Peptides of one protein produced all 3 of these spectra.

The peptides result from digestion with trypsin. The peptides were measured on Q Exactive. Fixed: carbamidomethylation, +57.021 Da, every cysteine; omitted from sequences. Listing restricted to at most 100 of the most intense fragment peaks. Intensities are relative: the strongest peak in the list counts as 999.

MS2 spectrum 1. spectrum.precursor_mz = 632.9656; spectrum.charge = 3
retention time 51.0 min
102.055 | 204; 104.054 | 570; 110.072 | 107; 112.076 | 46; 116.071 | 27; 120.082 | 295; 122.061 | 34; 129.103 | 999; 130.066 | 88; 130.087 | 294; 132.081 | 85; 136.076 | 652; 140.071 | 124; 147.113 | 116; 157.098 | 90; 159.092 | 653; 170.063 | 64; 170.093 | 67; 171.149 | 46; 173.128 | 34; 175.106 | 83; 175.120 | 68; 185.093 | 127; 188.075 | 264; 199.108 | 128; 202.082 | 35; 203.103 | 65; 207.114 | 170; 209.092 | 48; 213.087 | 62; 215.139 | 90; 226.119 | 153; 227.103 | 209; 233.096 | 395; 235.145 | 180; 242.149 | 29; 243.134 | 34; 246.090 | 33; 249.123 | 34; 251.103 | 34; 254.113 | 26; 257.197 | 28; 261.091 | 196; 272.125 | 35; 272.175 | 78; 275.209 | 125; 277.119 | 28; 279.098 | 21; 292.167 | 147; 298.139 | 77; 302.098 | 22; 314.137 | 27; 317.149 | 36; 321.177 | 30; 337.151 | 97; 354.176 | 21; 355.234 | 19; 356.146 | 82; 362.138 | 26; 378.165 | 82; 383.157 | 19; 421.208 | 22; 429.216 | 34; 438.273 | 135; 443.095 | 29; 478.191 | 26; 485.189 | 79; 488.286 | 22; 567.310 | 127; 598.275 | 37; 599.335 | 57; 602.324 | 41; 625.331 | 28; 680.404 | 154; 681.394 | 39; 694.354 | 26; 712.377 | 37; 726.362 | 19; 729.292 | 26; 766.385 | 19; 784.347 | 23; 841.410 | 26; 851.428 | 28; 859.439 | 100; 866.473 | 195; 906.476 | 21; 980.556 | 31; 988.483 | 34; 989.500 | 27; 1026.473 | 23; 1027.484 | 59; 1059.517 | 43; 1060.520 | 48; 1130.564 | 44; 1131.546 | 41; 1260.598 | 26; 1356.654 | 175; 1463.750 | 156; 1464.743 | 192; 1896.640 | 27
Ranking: {"VYDYPEAAEFSHAIER": "firm, 99%"}
What each peak is: Imm-Y 136.08, Imm-F 120.08, Imm-E 102.06, a2 235.15, y12 1356.65, Imm-H 110.07, y7 859.44, b3 378.17, y1 175.12, y9 iso1 1060.52, y10 1130.56, y9 1059.52, y6 712.38, y8 988.48, y5 625.33, y6-H2O 694.35, y4 488.29
Further peaks fit a co-eluting peptide: METTSFENKPEEELWLEYKK [z=4] - y1 147.11, b2 261.09, y2 275.21, b3 362.14, y3 438.27, y4 567.31, y6 866.47, y11 1463.75

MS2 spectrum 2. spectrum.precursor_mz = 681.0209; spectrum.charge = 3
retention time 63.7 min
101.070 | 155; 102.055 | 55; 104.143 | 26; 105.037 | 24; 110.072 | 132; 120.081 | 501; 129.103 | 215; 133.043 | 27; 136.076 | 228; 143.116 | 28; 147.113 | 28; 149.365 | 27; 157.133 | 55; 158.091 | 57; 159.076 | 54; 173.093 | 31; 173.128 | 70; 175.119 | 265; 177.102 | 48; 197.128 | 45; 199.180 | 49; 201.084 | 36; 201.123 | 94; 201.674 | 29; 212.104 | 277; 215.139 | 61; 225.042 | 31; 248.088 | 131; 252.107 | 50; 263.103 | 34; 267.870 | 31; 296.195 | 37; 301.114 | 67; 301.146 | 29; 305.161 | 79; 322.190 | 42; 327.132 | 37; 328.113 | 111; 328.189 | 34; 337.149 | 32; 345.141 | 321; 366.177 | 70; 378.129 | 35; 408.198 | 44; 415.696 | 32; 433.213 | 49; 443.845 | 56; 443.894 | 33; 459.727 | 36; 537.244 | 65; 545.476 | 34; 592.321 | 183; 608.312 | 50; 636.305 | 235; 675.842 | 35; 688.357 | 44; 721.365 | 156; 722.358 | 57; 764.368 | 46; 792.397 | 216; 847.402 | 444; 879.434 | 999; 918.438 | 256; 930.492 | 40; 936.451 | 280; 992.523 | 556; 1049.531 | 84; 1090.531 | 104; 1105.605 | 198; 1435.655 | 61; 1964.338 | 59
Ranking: {"DIHNGVQTAIISAENGVFR": "firm, 99%"}
What each peak is: y8 879.43, y9 992.52, Imm-F 120.08, b8-H2O 847.40, b9 936.45, y1 175.12, b9-H2O 918.44, b6 636.31, y7 792.40, y10 1105.61, y5 592.32, y6 721.37, Imm-Q 101.07, Imm-H 110.07, a2 201.12, b10 1049.53, y2-NH3 305.16, b3 366.18, internal-ENG 301.11, b5 537.24, y1-NH3 158.09, Imm-E 102.06, internal-SA 159.08, b8^2 433.21, b7 764.37, internal-HNGV 408.20, y2 322.19, b9-H2O^2 459.73, internal-TA 173.09

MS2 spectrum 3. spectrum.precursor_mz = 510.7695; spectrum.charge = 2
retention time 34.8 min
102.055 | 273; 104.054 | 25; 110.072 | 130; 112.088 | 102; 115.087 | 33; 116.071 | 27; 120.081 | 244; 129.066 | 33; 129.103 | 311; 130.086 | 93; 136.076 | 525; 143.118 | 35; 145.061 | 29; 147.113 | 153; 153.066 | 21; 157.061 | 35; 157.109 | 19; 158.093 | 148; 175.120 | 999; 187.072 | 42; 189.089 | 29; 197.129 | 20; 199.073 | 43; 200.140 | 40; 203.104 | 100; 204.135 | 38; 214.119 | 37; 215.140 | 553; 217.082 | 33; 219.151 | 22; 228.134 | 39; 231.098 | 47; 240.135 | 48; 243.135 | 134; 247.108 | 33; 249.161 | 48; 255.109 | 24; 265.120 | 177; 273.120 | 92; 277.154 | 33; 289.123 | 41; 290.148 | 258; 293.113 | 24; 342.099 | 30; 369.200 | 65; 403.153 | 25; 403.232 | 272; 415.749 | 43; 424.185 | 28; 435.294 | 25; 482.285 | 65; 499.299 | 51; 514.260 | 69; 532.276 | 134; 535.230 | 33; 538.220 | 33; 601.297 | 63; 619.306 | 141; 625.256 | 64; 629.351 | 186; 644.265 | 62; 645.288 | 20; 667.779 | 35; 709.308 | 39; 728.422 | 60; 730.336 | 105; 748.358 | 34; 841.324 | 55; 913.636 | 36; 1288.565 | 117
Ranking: {"EYVFIGHR": "good, 95%"}
What each peak is: y1 175.12, Imm-Y 136.08, a1 102.06, Imm-F 120.08, y5 629.35, a2 265.12, y1-NH3 158.09, Imm-H 110.07, Imm-R-NH3 112.09, y3 369.20, y4 482.29, y6 728.42, b2 293.11, y1-H2O 157.11

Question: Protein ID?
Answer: FG-GAP repeat protein (FUT82_11210, A0A0B7GQC8, Treponema phagedenis).

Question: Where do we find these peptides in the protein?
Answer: DIHNGVQTAIISAENGVFR (184-202), VYDYPEAAEFSHAIER (263-278), EYVFIGHR (285-292).

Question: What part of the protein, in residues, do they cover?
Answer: 12% coverage, from 43 of 352 residues.